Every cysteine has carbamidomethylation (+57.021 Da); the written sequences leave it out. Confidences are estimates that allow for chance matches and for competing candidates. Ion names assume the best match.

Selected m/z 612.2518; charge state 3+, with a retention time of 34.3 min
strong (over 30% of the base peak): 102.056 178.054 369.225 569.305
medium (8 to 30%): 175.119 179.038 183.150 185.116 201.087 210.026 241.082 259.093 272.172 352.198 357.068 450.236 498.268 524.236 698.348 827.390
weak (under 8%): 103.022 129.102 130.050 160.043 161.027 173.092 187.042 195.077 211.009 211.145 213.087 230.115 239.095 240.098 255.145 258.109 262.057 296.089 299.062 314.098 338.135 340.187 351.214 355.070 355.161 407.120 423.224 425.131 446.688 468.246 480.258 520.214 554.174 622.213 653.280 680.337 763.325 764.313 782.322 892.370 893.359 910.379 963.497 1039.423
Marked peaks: 102.056 = immonium E, 173.092 = int. EA-CO, 175.119 = y1, 183.150 = int. PI-CO, 185.116 = y3++, 201.087 = int. EA, 211.145 = int. PI, 230.115 = a2, 240.098 = b2-H2O, 241.082 = b2-NH3, 255.145 = y2-NH3, 258.109 = b2, 259.093 = int. EE, 272.172 = y2, 338.135 = b3-NH3, 340.187 = int. EPI, 351.214 = y3-H2O, 352.198 = y3-NH3, 355.161 = b3, 369.225 = y3, 450.236 = b4-H2O, 468.246 = b4, 480.258 = y4-H2O, 498.268 = y4, 569.305 = y5, 622.213 = int. PIES(+79.97)D, 680.337 = y6-H2O, 698.348 = y6, 827.390 = y7, 910.379 = b8-H3PO4, 1039.423 = b9-H3PO4
ID: QEPIES(+79.97)DEEEAEPPR
Certainty: 95%
Alternatives: none
Mods: phosphorylation on S6
Molecular formula: C72H112N19O35P
Calculated monoisotopic mass: 1833.7306 Da

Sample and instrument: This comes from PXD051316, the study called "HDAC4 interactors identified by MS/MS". The sample under study is from Homo sapiens. The sample: strain: SK-LMS-1; material: cell lysate; genotype: HDAC4-GFP expression; treatment: HDAC4-GFP pull-down (GFP-Trap beads); extract: immunoprecipitate, in-gel trypsin digest; method: nano LC-MS/MS, Top20 data-dependent acquisition. Digested with trypsin. The fragmentation method was HCD.